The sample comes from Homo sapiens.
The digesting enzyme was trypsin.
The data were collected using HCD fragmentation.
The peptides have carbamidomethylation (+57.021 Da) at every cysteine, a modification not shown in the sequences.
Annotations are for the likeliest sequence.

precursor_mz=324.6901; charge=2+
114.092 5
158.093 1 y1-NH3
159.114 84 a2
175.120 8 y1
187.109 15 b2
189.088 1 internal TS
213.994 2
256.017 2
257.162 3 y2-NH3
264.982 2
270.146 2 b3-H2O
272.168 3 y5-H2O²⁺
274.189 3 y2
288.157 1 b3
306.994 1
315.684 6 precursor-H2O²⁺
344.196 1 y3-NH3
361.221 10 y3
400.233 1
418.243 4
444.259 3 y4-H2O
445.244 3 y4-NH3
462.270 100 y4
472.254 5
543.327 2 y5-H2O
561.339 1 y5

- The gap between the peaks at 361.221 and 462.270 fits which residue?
  Between the peaks lies a gap of 101.049, matching threonine (T), for which the residue mass is 101.048.

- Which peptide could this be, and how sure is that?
  SVTSVR
Estimated confidence: confident, 99%

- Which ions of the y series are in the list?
  y1, y2, y3, y4 and y5.

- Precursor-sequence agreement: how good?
  theoretical_mz=324.6874; error=+8.3 ppm.